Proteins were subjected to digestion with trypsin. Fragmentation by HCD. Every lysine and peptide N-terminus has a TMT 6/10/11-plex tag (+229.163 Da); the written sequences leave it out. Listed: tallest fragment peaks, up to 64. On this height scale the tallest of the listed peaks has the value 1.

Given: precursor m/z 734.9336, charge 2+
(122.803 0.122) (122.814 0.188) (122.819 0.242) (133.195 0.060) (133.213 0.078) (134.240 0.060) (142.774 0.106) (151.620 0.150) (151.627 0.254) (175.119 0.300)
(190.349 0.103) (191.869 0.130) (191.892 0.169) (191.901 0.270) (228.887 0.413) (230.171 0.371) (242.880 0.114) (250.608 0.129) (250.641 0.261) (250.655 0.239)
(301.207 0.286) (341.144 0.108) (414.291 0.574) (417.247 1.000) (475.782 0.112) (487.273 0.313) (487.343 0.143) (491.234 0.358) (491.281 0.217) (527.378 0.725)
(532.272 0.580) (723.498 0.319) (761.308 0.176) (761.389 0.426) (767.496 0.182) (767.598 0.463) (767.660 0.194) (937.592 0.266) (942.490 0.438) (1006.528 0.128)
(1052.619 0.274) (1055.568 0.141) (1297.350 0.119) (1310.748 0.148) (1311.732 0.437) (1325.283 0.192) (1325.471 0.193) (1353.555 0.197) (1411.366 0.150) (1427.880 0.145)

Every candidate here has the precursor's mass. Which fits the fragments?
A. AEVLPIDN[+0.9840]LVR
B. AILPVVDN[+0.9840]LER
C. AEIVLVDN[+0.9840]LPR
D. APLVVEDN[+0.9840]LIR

Answer: B
For the b and y ions, the match counts are 2 for A, 11 for B, 2 for C and 2 for D.

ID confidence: 0.99
Annotated peaks: {"y1+": 175.119, "whole tag": 230.171, "b1+": 301.207, "b2+": 414.291, "y3+": 417.247, "b3+": 527.378, "y4+": 532.272, "b5+": 723.498, "b7+": 937.592, "y8+": 942.490, "b8+": 1052.619, "y9+": 1055.568}